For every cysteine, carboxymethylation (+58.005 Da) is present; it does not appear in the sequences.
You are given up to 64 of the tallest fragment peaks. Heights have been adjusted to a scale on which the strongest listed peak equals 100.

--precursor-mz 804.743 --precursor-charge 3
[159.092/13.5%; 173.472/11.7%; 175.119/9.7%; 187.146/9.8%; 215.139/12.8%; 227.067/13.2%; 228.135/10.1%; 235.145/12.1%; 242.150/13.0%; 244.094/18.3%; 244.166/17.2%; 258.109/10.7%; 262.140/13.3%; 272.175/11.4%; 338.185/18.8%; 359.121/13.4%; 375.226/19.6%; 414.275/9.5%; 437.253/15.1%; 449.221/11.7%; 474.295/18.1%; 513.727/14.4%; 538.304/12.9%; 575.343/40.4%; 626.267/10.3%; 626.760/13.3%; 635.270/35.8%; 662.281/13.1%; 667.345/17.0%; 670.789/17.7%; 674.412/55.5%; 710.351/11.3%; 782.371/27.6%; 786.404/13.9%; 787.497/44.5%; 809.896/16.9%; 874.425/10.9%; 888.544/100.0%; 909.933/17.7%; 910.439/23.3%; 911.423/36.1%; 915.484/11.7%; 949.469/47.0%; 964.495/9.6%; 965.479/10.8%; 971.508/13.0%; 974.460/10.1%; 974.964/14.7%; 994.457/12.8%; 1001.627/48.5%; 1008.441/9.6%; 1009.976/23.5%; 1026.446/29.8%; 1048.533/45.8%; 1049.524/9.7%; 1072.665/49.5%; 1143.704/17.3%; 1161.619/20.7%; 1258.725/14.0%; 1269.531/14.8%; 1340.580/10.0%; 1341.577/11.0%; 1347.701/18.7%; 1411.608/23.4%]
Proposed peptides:
- LSHVTEDEDQDAALTIVTVLDK [near certain]
PTMs: none
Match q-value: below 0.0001
Precursor neutral mass: 2411.207 Da
Assignments: 187.146 -> internal-LT-CO, 215.139 -> internal-LT, 244.094 -> internal-DQ, 258.109 -> internal-DAA, 262.140 -> y2, 338.185 -> b3, 359.121 -> internal-DQD, 375.226 -> y3, 437.253 -> b4, 474.295 -> y4, 513.727 -> b9²⁺, 538.304 -> b5, 575.343 -> y5, 626.267 -> b11-H2O²⁺, 626.760 -> b11-NH3²⁺, 635.270 -> b11²⁺, 667.345 -> b6, 670.789 -> b12²⁺, 674.412 -> y6, 782.371 -> b7, 787.497 -> y7, 888.544 -> y8, 910.439 -> b17-H2O²⁺, 911.423 -> b8, 1001.627 -> y9, 1008.441 -> b9-H2O, 1026.446 -> b9, 1072.665 -> y10, 1143.704 -> y11, 1258.725 -> y12, 1269.531 -> b11, 1340.580 -> b12, 1341.577 -> b12 M+1, 1411.608 -> b13

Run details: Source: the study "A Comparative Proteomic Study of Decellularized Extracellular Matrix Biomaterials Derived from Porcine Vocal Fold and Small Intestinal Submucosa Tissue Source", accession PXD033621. The sample is from Sus scrofa. Recorded for this sample: material: vocal fold; treatment: decellularized. Digest: trypsin. Spectra from Orbitrap Fusion.